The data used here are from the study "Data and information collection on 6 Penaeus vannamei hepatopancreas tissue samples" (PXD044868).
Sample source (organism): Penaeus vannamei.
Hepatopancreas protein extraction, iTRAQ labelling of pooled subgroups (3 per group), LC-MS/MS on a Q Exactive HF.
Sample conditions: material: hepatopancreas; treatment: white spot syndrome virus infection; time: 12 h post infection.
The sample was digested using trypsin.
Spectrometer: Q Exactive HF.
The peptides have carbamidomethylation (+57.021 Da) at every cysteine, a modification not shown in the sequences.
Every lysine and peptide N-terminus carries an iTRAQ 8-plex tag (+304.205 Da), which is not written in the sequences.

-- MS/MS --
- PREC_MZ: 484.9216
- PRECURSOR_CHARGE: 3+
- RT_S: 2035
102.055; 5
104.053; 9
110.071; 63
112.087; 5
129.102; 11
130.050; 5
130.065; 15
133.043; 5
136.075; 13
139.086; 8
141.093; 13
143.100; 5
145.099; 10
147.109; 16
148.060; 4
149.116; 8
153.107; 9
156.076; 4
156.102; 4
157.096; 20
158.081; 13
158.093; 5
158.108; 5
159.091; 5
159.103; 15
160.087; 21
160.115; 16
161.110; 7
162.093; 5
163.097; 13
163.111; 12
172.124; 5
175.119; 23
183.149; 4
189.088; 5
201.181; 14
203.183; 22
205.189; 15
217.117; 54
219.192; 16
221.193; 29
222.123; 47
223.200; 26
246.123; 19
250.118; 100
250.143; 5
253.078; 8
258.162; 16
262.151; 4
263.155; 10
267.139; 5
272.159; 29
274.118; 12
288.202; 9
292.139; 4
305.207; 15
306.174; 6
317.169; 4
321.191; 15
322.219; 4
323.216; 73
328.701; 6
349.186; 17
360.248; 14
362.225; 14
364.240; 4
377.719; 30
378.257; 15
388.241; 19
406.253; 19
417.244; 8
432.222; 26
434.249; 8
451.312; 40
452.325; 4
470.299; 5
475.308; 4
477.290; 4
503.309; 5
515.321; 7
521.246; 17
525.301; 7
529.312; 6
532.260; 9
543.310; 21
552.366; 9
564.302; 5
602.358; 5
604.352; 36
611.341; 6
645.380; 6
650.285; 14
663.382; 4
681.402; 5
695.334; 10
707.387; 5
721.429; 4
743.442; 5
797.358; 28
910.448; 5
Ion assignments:
| m/z | ion |
|---|---|
| 102.055 | imm. E |
| 104.053 | imm. M |
| 110.071 | imm. H |
| 112.087 | imm. R-17 |
| 158.093 | y1-17 |
| 175.119 | y1 |
| 262.151 | y2 |
| 263.155 | b2-18(2+) |
| 272.159 | b2(2+) |
| 328.701 | b3(2+) |
| 378.257 | a1 |
| 406.253 | b1 |
| 515.321 | a2 |
| 521.246 | y5 |
| 525.301 | b2-18 |
| 543.310 | b2 |
| 650.285 | y6 |
| 797.358 | y7 |
| 910.448 | y8 |
Best hit: THIFEGAMSR
Reliability: 0.99
Other contenders: none found
Modifications: only the fixed ones; Elemental formula: C56[13C]7H101N18[15N]O18S; Monoisotopic mass: 1451.7498 Da; Precursor mass error: -4.7 ppm; Matched intensity: 21%; Backbone bonds with an ion: 7 of 9; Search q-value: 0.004; From protein: Putative xanthine dehydrogenase-like (C7M84_017828, A0A3R7LTW6); Position in protein: 1510-1519; Protein's organism: Penaeus vannamei; Termini: one end was not made by the enzyme; Order taken from the database: G6-M8